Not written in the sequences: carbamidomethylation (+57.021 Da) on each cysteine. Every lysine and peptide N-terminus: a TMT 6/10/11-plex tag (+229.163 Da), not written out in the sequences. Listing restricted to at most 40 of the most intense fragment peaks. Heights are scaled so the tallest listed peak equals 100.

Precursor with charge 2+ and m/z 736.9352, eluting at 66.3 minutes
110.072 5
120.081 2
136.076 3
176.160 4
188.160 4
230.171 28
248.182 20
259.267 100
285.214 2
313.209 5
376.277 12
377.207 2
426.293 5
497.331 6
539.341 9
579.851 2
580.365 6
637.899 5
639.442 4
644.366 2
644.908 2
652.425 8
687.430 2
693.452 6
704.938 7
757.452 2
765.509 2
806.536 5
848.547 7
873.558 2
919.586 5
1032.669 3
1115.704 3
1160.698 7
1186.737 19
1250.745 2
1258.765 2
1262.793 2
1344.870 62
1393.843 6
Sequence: M[Oxidation]LAM[Oxidation]IIYK
Confidence in the match: 0.90
Chemical formula: C62[13C]8H119N11[15N]2O16S2
Calculated monoisotopic mass: 1471.8548 Da
Error: +0.7 ppm
Explained intensity: 27%
Neutral mass: 1471.856 Da
Residues whose order the peaks leave open: L2-M4
Interpreted peaks:
Imm-Y: 136.08
tag ion: 230.17
y_1: 376.28
b_1: 377.21
b_2-CH4SO: 426.29
b_3-CH4SO: 497.33
y_2: 539.34
b_4-CH4SO: 644.37
y_3: 652.43
precursor-CH4SO++: 704.94
b_5-CH4SO: 757.45
y_4: 765.51
y_5-CH4SO: 848.55
y_6-CH4SO: 919.59
y_7-CH4SO: 1032.67

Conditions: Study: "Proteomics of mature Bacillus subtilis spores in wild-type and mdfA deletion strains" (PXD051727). The biological material was derived from Bacillus subtilis PY79. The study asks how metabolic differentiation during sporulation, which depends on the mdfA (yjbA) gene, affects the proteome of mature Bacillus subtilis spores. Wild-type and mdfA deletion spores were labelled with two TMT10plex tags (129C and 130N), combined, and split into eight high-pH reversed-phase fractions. Sample details: strain: PY79; material: mature spores; extract: high pH reversed-phase peptide fraction; fraction: 7. Digest: trypsin. Acquisition was done on Orbitrap Fusion.